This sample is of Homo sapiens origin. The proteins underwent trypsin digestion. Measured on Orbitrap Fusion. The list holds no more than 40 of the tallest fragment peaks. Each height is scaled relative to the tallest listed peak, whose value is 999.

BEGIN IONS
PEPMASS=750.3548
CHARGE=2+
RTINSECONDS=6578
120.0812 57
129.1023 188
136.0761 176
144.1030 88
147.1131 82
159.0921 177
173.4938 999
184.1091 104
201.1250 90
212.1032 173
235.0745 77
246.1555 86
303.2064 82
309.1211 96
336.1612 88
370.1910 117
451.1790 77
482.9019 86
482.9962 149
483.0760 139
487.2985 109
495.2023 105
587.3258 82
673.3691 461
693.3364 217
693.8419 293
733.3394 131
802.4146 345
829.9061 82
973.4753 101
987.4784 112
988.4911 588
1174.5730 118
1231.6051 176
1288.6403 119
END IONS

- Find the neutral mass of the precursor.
  1498.695 Da, obtained as 2 × (m/z − 1.00728).

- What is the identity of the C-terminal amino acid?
  That is arginine (R).

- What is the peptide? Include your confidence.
  - NPGGWWEGELQAR 0.99

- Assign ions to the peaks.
  W immonium 159.09 | a2 184.11 | b2 212.10 | y2 246.16 | b4-NH3 309.12 | y4 487.30 | b5-NH3 495.20 | y6 673.37 | y12(2+) 693.34 | y12(2+) iso1 693.84 | y7 802.41 | y8 988.49 | y9 1174.57 | y10 1231.61 | y11 1288.64